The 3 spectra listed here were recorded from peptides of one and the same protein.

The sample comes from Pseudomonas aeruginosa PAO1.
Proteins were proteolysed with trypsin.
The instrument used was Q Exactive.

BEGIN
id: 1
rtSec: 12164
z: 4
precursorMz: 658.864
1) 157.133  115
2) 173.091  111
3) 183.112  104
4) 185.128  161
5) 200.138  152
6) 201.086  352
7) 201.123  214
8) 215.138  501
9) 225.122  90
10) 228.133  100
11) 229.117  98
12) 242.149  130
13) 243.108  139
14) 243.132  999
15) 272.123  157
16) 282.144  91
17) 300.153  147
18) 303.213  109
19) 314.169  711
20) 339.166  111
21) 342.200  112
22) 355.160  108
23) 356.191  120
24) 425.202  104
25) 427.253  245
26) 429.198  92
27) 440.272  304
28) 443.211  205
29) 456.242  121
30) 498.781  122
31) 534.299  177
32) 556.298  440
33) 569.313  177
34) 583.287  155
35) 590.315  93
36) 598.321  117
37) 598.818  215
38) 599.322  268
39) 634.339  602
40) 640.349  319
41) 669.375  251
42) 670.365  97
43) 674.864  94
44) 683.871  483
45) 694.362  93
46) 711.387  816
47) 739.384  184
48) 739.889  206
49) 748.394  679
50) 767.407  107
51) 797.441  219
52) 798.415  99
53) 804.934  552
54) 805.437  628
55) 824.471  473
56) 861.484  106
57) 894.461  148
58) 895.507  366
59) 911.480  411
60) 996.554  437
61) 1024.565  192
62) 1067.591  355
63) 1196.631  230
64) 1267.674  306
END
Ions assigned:
* 303.213 = y2 +RK
* 440.272 = y3 +H
* 569.313 = y4 +E
* 640.349 = y5 +A
* 711.387 = y6 +A
* 824.471 = y7 +I
* 895.507 = y8 +A
* 996.554 = y9 +T
* 498.781 = y9++
* 1067.591 = y10 +A
* 534.299 = y10++
* 1196.631 = y11 +E
* 598.818 = y11++
* 1267.674 = y12 +A
* 634.339 = y12++
* 683.871 = y13++ +V
* 748.394 = y14++ +E
* 804.934 = y15++ +L
* 861.484 = y16++ +L
* 243.132 = b2 +IE
* 314.169 = b3 +A
* 427.253 = b4 +L
* 556.298 = b5 +E
* 669.375 = b6 +L
* 797.441 = b7 +Q
* 911.480 = b8 +N
* 1024.565 = b9 +L
* 694.362 = y6-NH3
* 674.864 = y13-H2O++
* 739.384 = y14-H2O++
* 225.122 = b2-H2O
* 894.461 = b8-NH3
* 215.138 = a2
* 157.133 = int. AL-CO
* 173.091 = int. AT
* 185.128 = int. AL
* 200.138 = int. NL-CO
* 201.086 = int. EA
* 201.123 = int. EV-CO
* 228.133 = int. NL
* 229.117 = int. EV
* 242.149 = int. LQ
* 243.108 = int. QN
* 272.123 = int. AEA
* 282.144 = int. EVA-H2O
* 300.153 = int. EVA
* 342.200 = int. LEV
* 356.191 = int. LQN
* 429.198 = int. EVAE
* 443.211 = int. EALE
* 599.322 = y11++ isotope
* 739.889 = y14-H2O++ isotope
* 805.437 = y15++ isotope
First choice: IEALELQNLLEVAEATAIAAEHRK
How sure: high, 99%

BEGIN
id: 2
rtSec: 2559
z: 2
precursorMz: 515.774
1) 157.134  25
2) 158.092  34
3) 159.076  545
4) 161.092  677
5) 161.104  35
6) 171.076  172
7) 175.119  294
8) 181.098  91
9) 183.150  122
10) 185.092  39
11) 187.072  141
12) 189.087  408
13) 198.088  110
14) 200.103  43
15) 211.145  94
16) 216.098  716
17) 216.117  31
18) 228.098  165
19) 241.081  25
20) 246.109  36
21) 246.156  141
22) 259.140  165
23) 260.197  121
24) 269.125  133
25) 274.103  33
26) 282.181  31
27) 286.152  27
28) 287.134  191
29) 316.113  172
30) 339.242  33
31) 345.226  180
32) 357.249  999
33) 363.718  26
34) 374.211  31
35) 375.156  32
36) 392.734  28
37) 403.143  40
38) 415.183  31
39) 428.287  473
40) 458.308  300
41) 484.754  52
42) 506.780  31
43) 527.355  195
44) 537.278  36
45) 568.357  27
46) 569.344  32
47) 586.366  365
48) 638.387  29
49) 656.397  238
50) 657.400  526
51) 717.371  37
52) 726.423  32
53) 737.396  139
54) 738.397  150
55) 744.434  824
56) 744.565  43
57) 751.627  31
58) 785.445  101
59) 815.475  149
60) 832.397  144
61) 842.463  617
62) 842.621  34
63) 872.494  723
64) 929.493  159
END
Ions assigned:
* 260.197 = y2 +LK
* 357.249 = y3 +P
* 428.287 = y4 +A
* 527.355 = y5 +V
* 656.397 = y6 +E
* 785.445 = y7 +E
* 842.463 = y8 +G
* 929.493 = y9 +S
* 189.087 = b2 +TS
* 246.109 = b3 +G
* 638.387 = y6-H2O
* 171.076 = b2-H2O
* 228.098 = b3-H2O
* 161.092 = a2
* 274.103 = int. SGE
* 282.181 = int. APL
* 316.113 = int. GEE
* 403.143 = int. SGEE
* 415.183 = int. GEEV
First choice: TSGEEVAPLK
How sure: high, 99%
Looks chimeric with: SAGASAQLVAR/2 at m/z 515.79, with b2 159.076, y1 175.119, b3 216.098, y2 246.156, b4 287.134, y3 345.226, y4 458.308, y5 586.366, y6 657.400, y7 744.434, y8 815.475, y9 872.494

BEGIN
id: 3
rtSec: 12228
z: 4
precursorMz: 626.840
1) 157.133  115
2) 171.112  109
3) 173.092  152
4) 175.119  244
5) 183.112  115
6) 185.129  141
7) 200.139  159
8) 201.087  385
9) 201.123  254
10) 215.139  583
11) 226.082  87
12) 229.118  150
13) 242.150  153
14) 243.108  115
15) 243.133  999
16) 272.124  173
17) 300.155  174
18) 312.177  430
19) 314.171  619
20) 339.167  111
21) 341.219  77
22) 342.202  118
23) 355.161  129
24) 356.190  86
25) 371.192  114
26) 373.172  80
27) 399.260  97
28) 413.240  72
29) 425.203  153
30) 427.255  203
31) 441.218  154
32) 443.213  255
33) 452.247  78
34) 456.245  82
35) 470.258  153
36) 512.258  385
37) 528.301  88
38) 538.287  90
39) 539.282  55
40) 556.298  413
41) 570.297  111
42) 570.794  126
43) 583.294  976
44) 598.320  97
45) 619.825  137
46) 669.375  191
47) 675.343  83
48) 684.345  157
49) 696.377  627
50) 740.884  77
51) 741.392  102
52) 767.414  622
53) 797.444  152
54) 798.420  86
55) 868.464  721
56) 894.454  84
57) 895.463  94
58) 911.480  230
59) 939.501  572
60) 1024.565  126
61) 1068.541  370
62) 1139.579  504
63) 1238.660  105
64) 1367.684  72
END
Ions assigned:
* 175.119 = y1 +R
* 312.177 = y2 +H
* 441.218 = y3 +E
* 512.258 = y4 +A
* 583.294 = y5 +A
* 696.377 = y6 +I
* 767.414 = y7 +A
* 868.464 = y8 +T
* 939.501 = y9 +A
* 470.258 = y9++
* 1068.541 = y10 +E
* 1139.579 = y11 +A
* 570.297 = y11++
* 1238.660 = y12 +V
* 619.825 = y12++
* 1367.684 = y13 +E
* 684.345 = y13++
* 740.884 = y14++ +L
* 243.133 = b2 +IE
* 314.171 = b3 +A
* 427.255 = b4 +L
* 556.298 = b5 +E
* 669.375 = b6 +L
* 797.444 = b7 +Q
* 911.480 = b8 +N
* 1024.565 = b9 +L
* 675.343 = y13-H2O++
* 538.287 = b5-H2O
* 894.454 = b8-NH3
* 215.139 = a2
* 399.260 = a4
* 528.301 = a5
* 157.133 = int. AL-CO
* 171.112 = int. VA
* 173.092 = int. AT
* 185.129 = int. AL
* 201.087 = int. EA
* 201.123 = int. EV-CO
* 229.118 = int. EV
* 242.150 = int. LQ
* 243.108 = int. QN
* 272.124 = int. AEA
* 300.155 = int. EVA
* 341.219 = int. NLL
* 342.202 = int. LEV
* 356.190 = int. LQN
* 371.192 = int. ELQ
* 373.172 = int. AEAT
* 413.240 = int. LEVA
* 443.213 = int. EALE
* 570.794 = y11++ isotope
* 741.392 = y14++ isotope
* 895.463 = b8-NH3 isotope
First choice: IEALELQNLLEVAEATAIAAEHR
How sure: high, 99%

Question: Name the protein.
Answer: Succinate dehydrogenase flavoprotein subunit (sdhA, Q9I3D5).

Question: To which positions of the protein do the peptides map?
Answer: TSGEEVAPLK (453-462), IEALELQNLLEVAEATAIAAEHR (513-535), IEALELQNLLEVAEATAIAAEHRK (513-536).

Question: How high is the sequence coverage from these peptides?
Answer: The peptides include 34 of the 590 residues of the protein (6%).